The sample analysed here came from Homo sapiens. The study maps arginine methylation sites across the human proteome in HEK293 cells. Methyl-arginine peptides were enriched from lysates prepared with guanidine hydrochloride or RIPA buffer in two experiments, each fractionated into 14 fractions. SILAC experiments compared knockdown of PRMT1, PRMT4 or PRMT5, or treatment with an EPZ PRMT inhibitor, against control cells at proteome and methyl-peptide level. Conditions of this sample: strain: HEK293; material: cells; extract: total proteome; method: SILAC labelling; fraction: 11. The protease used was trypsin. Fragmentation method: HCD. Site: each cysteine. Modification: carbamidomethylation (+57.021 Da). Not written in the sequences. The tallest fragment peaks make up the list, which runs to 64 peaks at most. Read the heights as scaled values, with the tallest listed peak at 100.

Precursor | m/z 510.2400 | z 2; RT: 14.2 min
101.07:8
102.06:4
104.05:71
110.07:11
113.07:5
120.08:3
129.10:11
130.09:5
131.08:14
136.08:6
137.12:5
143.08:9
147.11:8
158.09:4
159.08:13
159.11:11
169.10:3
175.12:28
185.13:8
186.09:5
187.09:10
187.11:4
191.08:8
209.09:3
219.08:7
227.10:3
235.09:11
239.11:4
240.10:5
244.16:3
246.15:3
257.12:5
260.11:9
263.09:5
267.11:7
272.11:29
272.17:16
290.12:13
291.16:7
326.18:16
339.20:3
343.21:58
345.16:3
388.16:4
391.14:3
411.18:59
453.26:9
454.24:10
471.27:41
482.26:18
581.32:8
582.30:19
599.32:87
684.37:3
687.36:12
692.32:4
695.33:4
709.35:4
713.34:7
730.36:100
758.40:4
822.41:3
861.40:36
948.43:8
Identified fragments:
| m/z | ion |
|---|---|
| 101.07 | Q immonium |
| 104.05 | M immonium |
| 131.08 | a(2) |
| 158.09 | y(1)-NH3 |
| 159.08 | b(2) |
| 169.10 | internal-PA |
| 175.12 | y(1) |
| 191.08 | internal-SM-CO |
| 219.08 | internal-SM |
| 235.09 | internal-MM-CO |
| 246.15 | y(2) |
| 257.12 | internal-QQ |
| 260.11 | internal-MQ |
| 263.09 | internal-MM |
| 272.11 | b(3)-H2O |
| 290.12 | b(3) |
| 326.18 | y(3)-NH3 |
| 343.21 | y(3) |
| 388.16 | internal-MQQ |
| 391.14 | internal-MMQ |
| 453.26 | y(4)-H2O |
| 454.24 | y(4)-NH3 |
| 471.27 | y(4) |
| 582.30 | y(5)-NH3 |
| 599.32 | y(5) |
| 713.34 | y(6)-NH3 |
| 730.36 | y(6) |
| 861.40 | y(7) |
| 948.43 | y(8) |
Assignment: ASMMQQPAR
P(correct): 99%
Molecular formula: C40H70N14O13S2; Calculated mass: 1018.4688 Da; Precursor mass error: -3.3 ppm; Intensity explained: 69%; Organism: Homo sapiens; Order taken from the database: none